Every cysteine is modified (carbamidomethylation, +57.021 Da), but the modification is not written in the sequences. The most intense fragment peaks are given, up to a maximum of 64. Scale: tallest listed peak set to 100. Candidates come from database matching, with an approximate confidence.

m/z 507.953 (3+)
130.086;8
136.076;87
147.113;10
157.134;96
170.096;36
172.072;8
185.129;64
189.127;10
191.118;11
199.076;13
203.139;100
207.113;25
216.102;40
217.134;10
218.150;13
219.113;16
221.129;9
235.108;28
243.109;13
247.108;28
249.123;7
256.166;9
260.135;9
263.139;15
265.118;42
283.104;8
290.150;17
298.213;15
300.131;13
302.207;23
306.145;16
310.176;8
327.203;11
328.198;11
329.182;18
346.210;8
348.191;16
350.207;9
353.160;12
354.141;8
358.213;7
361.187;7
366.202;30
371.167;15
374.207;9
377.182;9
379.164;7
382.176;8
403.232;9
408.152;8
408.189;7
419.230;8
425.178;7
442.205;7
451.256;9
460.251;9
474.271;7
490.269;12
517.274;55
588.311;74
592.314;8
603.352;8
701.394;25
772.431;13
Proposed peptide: ALLAYAFALAGNQAK [0.99]
Modified residues: none
Formula: C71H112N18O19
Matched intensity: 51%
Cleavages seen: 11 of 14
Precursor neutral mass: 1520.837 Da
Stretches of unproven order: A1-L2, A4-A6
Peak identities:
130.086;8 [y1-NH3]
136.076;87 [immonium Y]
147.113;10 [y1]
157.134;96 [a2]
170.096;36 [unassigned]
172.072;8 [unassigned]
185.129;64 [b2]
189.127;10 [unassigned]
191.118;11 [unassigned]
199.076;13 [unassigned]
203.139;100 [unassigned]
207.113;25 [unassigned]
216.102;40 [unassigned]
217.134;10 [unassigned]
218.150;13 [y2]
219.113;16 [unassigned]
221.129;9 [unassigned]
235.108;28 [unassigned]
243.109;13 [int AGN]
247.108;28 [unassigned]
249.123;7 [unassigned]
256.166;9 [int ALA]
260.135;9 [unassigned]
263.139;15 [unassigned]
265.118;42 [unassigned]
283.104;8 [unassigned]
290.150;17 [int AFA]
298.213;15 [b3]
300.131;13 [int GNQ]
302.207;23 [unassigned]
306.145;16 [int AYA]
310.176;8 [unassigned]
327.203;11 [unassigned]
328.198;11 [y3-H2O]
329.182;18 [y3-NH3]
346.210;8 [y3]
348.191;16 [int LAY]
350.207;9 [unassigned]
353.160;12 [unassigned]
354.141;8 [unassigned]
358.213;7 [unassigned]
361.187;7 [unassigned]
366.202;30 [unassigned]
371.167;15 [int AGNQ]
374.207;9 [unassigned]
377.182;9 [unassigned]
379.164;7 [unassigned]
382.176;8 [int YAF]
403.232;9 [int AFAL]
408.152;8 [unassigned]
408.189;7 [unassigned]
419.230;8 [int LAYA]
425.178;7 [unassigned]
442.205;7 [unassigned]
451.256;9 [unassigned]
460.251;9 [y4]
474.271;7 [unassigned]
490.269;12 [unassigned]
517.274;55 [y5]
588.311;74 [y6]
592.314;8 [unassigned]
603.352;8 [b6]
701.394;25 [y7]
772.431;13 [y8]

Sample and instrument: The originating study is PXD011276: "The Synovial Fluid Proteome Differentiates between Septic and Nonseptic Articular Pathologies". The material is from Equus caballus. The sample: material: synovial fluid; health: osteoarthritis; extract: ProteoMiner low-abundance protein enrichment, on-bead tryptic digest. Digestion of the proteins employed trypsin. Run on Q Exactive.